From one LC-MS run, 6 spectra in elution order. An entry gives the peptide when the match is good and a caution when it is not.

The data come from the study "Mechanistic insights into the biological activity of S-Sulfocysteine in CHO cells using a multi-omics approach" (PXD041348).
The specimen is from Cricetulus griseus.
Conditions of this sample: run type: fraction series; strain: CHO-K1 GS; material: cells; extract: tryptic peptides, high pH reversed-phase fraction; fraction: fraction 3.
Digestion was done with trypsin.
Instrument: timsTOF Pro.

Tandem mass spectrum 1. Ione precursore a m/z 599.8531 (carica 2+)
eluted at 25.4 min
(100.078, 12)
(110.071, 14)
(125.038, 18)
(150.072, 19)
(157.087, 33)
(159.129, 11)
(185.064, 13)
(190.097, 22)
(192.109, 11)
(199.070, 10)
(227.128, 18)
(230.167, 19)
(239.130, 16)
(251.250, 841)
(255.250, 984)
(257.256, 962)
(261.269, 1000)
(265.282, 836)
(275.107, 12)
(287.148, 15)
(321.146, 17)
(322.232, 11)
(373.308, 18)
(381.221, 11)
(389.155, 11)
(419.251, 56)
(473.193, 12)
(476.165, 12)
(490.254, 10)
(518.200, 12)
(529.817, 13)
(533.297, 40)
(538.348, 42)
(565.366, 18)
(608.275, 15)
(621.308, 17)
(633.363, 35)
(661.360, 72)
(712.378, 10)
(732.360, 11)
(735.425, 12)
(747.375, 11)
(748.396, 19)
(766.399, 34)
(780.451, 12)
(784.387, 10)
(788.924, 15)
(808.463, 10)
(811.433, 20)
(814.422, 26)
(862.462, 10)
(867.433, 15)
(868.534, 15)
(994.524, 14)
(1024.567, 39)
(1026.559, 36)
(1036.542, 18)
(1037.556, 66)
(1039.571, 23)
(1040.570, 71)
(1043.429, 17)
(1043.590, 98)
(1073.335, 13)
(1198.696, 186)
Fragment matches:
y2 +SK[TMTpro]: 538.348
y5 +NGA: 780.451
b2 +[TMTpro]-GG: 419.251
b3 +N: 533.297
b5 +GA: 661.360
b6 +S: 748.396
a5: 633.363
prec: 1198.696
What it could be:
  [TMTpro]-GGNGASK[TMTpro] | 90%
Calculated mass: 1197.6963 Da | Intensity explained: 8% | Cleavages seen: 4 of 6

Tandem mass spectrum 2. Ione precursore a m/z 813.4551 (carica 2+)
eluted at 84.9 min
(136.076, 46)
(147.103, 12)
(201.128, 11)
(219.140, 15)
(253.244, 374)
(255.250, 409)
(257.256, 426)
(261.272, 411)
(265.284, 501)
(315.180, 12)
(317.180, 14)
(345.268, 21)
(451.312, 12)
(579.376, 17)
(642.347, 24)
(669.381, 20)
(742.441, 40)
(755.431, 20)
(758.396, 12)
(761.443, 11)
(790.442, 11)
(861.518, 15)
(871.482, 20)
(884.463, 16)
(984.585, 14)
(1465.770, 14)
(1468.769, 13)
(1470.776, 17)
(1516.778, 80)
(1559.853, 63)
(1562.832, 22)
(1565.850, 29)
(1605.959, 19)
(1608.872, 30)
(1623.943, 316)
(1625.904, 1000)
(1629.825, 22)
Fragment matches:
y1 +K[TMTpro]: 451.312
y2 +Q: 579.376
y3 +Y: 742.441
y4 +E: 871.482
y5 +L: 984.585
b3 +[TMTpro]-SSY: 642.347
b4 +L: 755.431
b5 +E: 884.463
prec: 1625.904
imm. Y: 136.076
What it could be:
  [TMTpro]-SSYLEYQK[TMTpro] | 90%
Calculated mass: 1624.8958 Da | Intensity explained: 29% | Cleavages seen: 5 of 7

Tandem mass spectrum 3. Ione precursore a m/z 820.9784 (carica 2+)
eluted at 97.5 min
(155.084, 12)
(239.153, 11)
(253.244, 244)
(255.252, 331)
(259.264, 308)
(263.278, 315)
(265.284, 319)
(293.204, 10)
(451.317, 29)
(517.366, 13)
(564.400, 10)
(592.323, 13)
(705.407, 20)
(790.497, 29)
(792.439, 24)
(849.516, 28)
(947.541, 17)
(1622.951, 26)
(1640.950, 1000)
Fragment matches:
y1 +K[TMTpro]: 451.317
y2 +I: 564.400
y4 +PE: 790.497
b2 +[TMTpro]-VL: 517.366
prec: 1640.950
What it could be:
  [TMTpro]-VLSSC[Carbamidomethyl]PEIK[TMTpro] | 90%
Calculated mass: 1639.9464 Da | Intensity explained: 39% | Cleavages seen: 4 of 8

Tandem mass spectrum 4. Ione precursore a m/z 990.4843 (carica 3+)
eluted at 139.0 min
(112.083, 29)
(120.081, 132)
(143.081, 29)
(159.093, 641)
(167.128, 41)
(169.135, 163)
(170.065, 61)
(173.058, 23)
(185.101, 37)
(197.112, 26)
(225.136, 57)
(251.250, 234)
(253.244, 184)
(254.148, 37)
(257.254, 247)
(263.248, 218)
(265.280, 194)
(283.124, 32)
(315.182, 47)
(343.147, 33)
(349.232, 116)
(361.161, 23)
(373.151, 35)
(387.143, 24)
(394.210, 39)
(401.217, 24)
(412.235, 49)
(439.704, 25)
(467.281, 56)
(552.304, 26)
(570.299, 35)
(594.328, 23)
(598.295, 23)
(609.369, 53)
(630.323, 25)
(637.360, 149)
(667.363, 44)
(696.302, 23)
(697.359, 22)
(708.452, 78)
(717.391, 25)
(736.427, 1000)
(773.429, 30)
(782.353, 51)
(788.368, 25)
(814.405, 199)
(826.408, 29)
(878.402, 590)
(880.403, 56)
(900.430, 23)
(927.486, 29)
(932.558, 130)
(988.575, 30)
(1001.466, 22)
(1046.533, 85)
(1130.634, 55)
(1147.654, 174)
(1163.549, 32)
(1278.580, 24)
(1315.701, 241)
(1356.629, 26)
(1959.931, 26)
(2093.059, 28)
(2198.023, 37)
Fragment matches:
y8: 878.402
y8++: 439.704
b3 +[TMTpro]-GQF: 637.360
b4 +V: 736.427
b6 +PV: 932.558
b9 +GGT: 1147.654
y6-CH4SO: 630.323
y8-CH4SO: 814.405
y9-CH4SO: 927.486
y13-NH3++: 696.302
b10-H2O: 1315.701
a3: 609.369
internal-PVG: 254.148
internal-PVGGTW: 598.295
imm. F: 120.081
imm. W: 159.093
What it could be:
  [TMTpro]-GQFVPVGGTWVEMDGNLPSGESM[Oxidation]VR | 60%
  something else | 40%

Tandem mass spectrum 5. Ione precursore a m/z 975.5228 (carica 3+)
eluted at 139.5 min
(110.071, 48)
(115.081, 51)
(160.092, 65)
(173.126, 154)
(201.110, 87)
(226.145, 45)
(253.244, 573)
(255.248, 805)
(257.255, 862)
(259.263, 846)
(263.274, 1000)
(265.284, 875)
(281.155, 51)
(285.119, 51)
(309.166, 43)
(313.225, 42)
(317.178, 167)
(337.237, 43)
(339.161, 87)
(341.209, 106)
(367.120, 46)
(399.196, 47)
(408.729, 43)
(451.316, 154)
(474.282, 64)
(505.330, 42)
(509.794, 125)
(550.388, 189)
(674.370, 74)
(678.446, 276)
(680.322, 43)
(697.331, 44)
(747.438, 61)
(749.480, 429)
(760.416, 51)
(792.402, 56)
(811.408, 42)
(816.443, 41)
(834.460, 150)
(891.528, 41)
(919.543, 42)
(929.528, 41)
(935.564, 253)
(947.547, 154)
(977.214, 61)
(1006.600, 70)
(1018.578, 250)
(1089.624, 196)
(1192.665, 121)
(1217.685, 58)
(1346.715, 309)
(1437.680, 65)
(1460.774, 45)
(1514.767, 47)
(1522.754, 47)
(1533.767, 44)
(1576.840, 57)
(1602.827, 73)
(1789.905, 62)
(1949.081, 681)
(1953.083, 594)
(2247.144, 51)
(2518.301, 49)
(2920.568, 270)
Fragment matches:
y1 +K[TMTpro]: 451.316
y2 +V: 550.388
y3 +Q: 678.446
y4 +A: 749.480
y5 +W: 935.564
y6 +A: 1006.600
y8 +GE: 1192.665
b2 +[TMTpro]-LS: 505.330
b4 +QN: 747.438
b5 +S: 834.460
b6 +L: 947.547
b7 +A: 1018.578
b8 +A: 1089.624
b9 +Q: 1217.685
b10 +E: 1346.715
b15: 1789.905
b19: 2247.144
b5-H2O: 816.443
b6-H2O: 929.528
b12-H2O: 1514.767
What it could be:
  [TMTpro]-LSQNSLAAQEEGSLGEAWAQVK[TMTpro] | 99%
Calculated mass: 2923.5536 Da | Intensity explained: 25% | Cleavages seen: 16 of 21

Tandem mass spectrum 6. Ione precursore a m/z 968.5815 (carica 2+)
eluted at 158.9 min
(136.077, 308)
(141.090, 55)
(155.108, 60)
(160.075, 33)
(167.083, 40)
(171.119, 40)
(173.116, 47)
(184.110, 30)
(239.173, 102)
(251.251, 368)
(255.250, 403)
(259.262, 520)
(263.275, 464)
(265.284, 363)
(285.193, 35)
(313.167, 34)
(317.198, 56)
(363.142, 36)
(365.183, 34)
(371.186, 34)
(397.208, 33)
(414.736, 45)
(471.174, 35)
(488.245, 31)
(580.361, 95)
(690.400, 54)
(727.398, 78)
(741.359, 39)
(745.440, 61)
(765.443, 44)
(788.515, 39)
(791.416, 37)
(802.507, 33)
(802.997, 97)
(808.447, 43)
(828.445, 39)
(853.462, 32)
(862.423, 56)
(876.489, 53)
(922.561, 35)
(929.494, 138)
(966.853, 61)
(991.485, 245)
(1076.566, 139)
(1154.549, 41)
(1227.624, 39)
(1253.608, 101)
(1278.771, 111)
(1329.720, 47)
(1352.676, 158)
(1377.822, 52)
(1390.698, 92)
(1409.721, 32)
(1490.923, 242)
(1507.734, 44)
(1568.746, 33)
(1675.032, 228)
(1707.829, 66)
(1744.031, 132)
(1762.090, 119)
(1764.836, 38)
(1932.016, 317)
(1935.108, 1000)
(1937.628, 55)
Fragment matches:
b6: 1278.771
b7 +V: 1377.822
b8 +I: 1490.923
b9++ +L: 802.507
b10 +A: 1675.032
b11 +S: 1762.090
b11-H2O: 1744.031
b12-NH3++: 922.561
What it could be:
  [TMTpro]-EK[TMTpro]TPVDVILASVG | 90%
Calculated mass: 1935.1538 Da | Intensity explained: 13% | Cleavages seen: 6 of 12